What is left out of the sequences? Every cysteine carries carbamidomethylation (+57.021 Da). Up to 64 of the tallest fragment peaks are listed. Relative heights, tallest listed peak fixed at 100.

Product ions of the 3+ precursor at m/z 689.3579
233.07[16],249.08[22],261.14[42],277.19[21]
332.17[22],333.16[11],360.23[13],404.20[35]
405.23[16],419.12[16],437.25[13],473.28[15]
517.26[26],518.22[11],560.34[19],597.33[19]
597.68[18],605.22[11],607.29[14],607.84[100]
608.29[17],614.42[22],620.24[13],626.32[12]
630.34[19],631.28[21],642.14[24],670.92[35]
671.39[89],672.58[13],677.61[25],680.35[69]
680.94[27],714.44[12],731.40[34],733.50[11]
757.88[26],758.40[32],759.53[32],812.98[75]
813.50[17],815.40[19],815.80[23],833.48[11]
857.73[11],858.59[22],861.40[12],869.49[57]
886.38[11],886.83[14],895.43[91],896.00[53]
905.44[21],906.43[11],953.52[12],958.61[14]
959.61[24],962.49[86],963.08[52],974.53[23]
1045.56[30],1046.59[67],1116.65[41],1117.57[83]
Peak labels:
962.49 y17 2+
812.98 y14 2+
869.49 y15 2+
731.40 y13 2+
517.26 b10 2+ or y9 2+
642.14 y17 3+
614.42 y11 2+
473.28 y4
620.24 y5
861.40 b16 2+
733.50 y6
605.22 b6
Peptide call: AAGELYAYGHSNVLFKPTK
How sure: firm
Could also be: none
PTMs: none | Formula: C96H144N24O27 | Calculated monoisotopic mass: 2065.0633 Da | Precursor error: -5.5 ppm | Observed mass: 2065.052 Da

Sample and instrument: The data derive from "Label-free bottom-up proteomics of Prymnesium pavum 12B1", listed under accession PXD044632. The material is from Prymnesium parvum. Sample conditions: strain: 12B1; material: lyophilized cell pellet; extract: tryptic peptides (urea/SDS lysate). Cleavage enzyme: trypsin. The peptide ions were fragmented by CID; the mass spectrometer was Orbitrap Fusion. Fragment masses are of low resolution, good to about 0.5 m/z.